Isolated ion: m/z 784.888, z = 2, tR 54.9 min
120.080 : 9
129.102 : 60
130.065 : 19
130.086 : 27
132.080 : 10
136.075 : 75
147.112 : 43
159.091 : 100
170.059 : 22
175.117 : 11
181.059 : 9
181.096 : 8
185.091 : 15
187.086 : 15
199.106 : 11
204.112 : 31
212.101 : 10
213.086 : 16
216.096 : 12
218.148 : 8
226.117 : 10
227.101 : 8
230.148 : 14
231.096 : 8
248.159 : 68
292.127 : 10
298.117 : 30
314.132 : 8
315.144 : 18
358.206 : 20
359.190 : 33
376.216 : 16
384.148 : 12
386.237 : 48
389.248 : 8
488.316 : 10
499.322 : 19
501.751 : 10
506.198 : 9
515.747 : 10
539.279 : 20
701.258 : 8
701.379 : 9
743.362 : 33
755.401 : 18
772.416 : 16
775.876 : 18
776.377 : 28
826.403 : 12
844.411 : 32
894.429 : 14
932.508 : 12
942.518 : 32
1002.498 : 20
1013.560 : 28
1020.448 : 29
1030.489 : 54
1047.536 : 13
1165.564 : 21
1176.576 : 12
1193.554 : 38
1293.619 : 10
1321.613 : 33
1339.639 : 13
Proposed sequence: SQRELETWYQTK (confidence 0.99)
Mods: none | Molecular formula: C69H105N19O23 | Calculated monoisotopic mass: 1567.7631 Da | Explained intensity: 59% | Cleavages seen: 7 of 11 | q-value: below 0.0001 | Protein's organism: Sparus aurata
Peaks accounted for:
120.080 : 9 <?>
129.102 : 60 <y1-H2O>
130.065 : 19 <?>
130.086 : 27 <y1-NH3>
132.080 : 10 <?>
136.075 : 75 <imm(Y)>
147.112 : 43 <y1>
159.091 : 100 <imm(W)>
170.059 : 22 <?>
175.117 : 11 <?>
181.059 : 9 <?>
181.096 : 8 <?>
185.091 : 15 <?>
187.086 : 15 <?>
199.106 : 11 <?>
204.112 : 31 <?>
212.101 : 10 <?>
213.086 : 16 <int. ET-H2O>
216.096 : 12 <b2>
218.148 : 8 <?>
226.117 : 10 <?>
227.101 : 8 <?>
230.148 : 14 <y2-H2O>
231.096 : 8 <int. ET>
248.159 : 68 <y2>
292.127 : 10 <int. YQ>
298.117 : 30 <?>
314.132 : 8 <?>
315.144 : 18 <?>
358.206 : 20 <y3-H2O>
359.190 : 33 <y3-NH3>
376.216 : 16 <y3>
384.148 : 12 <?>
386.237 : 48 <?>
389.248 : 8 <?>
488.316 : 10 <?>
499.322 : 19 <?>
501.751 : 10 <?>
506.198 : 9 <?>
515.747 : 10 <b8 2+>
539.279 : 20 <y4>
701.258 : 8 <?>
701.379 : 9 <?>
743.362 : 33 <b6>
755.401 : 18 <?>
772.416 : 16 <?>
775.876 : 18 <parent-H2O 2+>
776.377 : 28 <parent-NH3 2+>
826.403 : 12 <y6>
844.411 : 32 <b7>
894.429 : 14 <?>
932.508 : 12 <?>
942.518 : 32 <?>
1002.498 : 20 <a8>
1013.560 : 28 <?>
1020.448 : 29 <?>
1030.489 : 54 <b8>
1047.536 : 13 <?>
1165.564 : 21 <a9>
1176.576 : 12 <?>
1193.554 : 38 <b9>
1293.619 : 10 <a10>
1321.613 : 33 <b10>
1339.639 : 13 <?>
Probable co-eluting peptide: WQPDTEEEYEDSSGNVVNKK, charge 3, m/z 785.35; its peaks: b2 315.144, y3 389.248, y4 488.316, y9 932.508, y10 1047.536, y11 1176.576, y12 1339.639

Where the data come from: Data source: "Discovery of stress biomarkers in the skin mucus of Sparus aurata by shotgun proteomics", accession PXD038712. The sample originates from Sparus aurata. Sample conditions: material: skin mucus; treatment: hypoxia. Enzyme used for proteolysis: trypsin. Acquired on Q Exactive.